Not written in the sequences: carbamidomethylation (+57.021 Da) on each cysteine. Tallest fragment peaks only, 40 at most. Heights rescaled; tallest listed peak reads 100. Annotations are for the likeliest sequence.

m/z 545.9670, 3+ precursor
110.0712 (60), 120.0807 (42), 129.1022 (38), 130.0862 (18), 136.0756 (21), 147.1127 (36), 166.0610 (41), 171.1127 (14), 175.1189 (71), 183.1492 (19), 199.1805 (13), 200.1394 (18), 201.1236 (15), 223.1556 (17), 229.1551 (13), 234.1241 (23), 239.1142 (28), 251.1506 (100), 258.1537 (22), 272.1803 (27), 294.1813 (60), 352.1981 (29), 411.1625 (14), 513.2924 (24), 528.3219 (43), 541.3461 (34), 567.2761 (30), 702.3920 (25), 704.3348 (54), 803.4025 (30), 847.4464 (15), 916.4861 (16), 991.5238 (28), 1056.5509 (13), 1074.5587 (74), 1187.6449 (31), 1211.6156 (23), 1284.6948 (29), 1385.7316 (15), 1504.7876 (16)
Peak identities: y1 +K = 147.1127, y2 +F = 294.1813, y5 +TGD = 567.2761, y6 +H = 704.3348, y7 +V = 803.4025, y8 +I = 916.4861, y10 +GT = 1074.5587, y11 +L = 1187.6449, y12 +P = 1284.6948, y13 +T = 1385.7316, b2 +IH = 251.1506, b3 +T = 352.1981, y1-H2O = 129.1022, y1-NH3 = 130.0862, y10-H2O = 1056.5509, y14-H2O = 1504.7876, b7-H2O = 702.3920, a2 = 223.1556, internal LG = 171.1127, internal HT = 239.1142, internal HTGD = 411.1625, imm(H) = 110.0712, imm(F) = 120.0807
Likeliest peptide: IHTPLGTIVHTGDFK (99%)
Monoisotopic mass: 1634.8780 Da; Cleavages seen: 10 of 14; Measured neutral mass: 1634.879 Da; Order not shown by the fragments: I1-H2, G6-T7, T11-D13

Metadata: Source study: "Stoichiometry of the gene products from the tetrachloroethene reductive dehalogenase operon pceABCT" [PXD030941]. Digestion protease: trypsin. The mass spectrometer was Orbitrap Exploris 480.